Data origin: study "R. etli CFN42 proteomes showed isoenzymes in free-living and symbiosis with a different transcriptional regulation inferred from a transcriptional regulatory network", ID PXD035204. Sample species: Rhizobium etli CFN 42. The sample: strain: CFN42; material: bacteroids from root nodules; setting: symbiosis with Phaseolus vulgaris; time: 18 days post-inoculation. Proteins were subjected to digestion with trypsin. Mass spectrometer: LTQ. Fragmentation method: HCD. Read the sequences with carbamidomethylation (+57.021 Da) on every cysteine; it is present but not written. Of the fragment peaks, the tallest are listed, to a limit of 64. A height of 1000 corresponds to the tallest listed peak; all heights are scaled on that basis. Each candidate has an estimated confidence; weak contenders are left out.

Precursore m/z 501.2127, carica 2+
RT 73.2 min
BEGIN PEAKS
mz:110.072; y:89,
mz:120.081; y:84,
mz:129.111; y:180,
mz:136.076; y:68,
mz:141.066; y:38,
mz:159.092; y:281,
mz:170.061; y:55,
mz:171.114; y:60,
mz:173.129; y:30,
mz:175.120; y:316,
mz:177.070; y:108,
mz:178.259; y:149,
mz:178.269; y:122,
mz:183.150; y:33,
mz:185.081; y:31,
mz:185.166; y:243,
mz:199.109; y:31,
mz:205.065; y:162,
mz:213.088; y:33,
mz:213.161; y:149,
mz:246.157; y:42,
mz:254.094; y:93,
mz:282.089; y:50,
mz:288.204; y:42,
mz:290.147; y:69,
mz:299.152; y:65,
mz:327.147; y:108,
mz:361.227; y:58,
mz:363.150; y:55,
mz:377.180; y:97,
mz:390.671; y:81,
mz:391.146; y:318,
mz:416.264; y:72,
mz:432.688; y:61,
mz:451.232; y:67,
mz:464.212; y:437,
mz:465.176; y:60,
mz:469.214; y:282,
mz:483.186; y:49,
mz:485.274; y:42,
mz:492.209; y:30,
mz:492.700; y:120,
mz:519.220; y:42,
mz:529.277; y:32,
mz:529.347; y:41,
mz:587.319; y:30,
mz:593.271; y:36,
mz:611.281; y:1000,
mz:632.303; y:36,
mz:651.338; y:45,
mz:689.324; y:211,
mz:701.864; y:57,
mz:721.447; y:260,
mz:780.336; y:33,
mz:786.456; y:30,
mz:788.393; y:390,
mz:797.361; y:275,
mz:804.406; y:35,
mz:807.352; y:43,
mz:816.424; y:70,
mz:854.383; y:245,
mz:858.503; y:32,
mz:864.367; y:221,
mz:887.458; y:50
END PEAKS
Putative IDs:
1. M(+15.99)GWFSSDR (prob. 0.99)
Elemental formula: C43H60N12O14S | Explained intensity: 54% | Bond coverage: 7 of 7 | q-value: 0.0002 | Species: Rhizobium etli | Neutral mass: 1000.411 Da | Residues whose order the peaks leave open: none
Fragment ions: {"immonium F": 120.081, "b_2-CH4SO": 141.066, "immonium W": 159.092, "y_1": 175.120, "a_2": 177.070, "b_2": 205.065, "y_2": 290.147, "b_3-CH4SO": 327.147, "a_3": 363.150, "y_3": 377.180, "y_6-NH3^2+": 390.671, "b_3": 391.146, "y_4": 464.212, "precursor-CH4SO^2+": 469.214, "precursor-H2O^2+": 492.209, "precursor-NH3^2+": 492.700, "y_5-H2O": 593.271, "y_5": 611.281, "y_6-NH3": 780.336, "y_6": 797.361, "y_7": 854.383}